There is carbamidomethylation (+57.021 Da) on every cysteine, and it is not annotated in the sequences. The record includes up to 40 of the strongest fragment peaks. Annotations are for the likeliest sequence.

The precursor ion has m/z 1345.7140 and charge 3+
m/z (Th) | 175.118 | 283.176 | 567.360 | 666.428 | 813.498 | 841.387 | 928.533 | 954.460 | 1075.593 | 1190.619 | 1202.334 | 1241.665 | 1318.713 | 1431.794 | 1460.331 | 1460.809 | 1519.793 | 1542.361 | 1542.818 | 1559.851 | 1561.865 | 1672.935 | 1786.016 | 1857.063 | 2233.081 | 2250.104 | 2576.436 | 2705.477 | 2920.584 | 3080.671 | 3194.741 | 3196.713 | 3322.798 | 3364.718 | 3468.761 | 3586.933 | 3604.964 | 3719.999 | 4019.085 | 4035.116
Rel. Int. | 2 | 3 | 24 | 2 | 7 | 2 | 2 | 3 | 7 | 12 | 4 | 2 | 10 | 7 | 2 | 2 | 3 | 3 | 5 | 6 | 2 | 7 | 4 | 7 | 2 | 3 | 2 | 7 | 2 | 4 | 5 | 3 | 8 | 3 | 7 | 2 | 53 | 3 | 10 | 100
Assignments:
175.118	y1
283.176	internal-PGK
567.360	y5
666.428	y6
813.498	y7
841.387	b7
954.460	b8
1075.593	y9
1190.619	y10
1202.334	y32 3+
1318.713	y11
1431.794	y12
1542.818	y13-NH3
1559.851	y13
1672.935	y14
1786.016	y15
1857.063	y16
2233.081	b20-NH3
2250.104	b20
2576.436	y23
2705.477	y24
3194.741	y28
3322.798	y29
3468.761	b30
3586.933	y32-H2O
3604.964	y32
3719.999	y33
4035.116	prec
Top hit: WEDPGKQLYNVEATSYALLALLQLKDFDFVPPVVR, probability 99%
Molecular formula: C190H288N44O53
Calculated monoisotopic mass: 4034.1193 Da
Mass error: +0.2 ppm
Matched intensity: 89%
Cleavages seen: 19 of 34
From protein: Complement C3 (C3, P01024)
Organism: Homo sapiens
Neutral mass: 4034.120 Da
Residues the ladder does not order: W1-E2, P4-K6, Y9-V11, A13-L19, F27-D28, P31-V34

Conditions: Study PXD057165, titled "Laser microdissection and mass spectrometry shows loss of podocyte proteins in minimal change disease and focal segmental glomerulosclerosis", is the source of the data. Taxonomy: Homo sapiens. Experimental condition: material: kidney glomeruli (laser-microdissected, FFPE biopsy); clinical group: membranous nephropathy. Digestion of the proteins employed trypsin. Instrument = Q Exactive.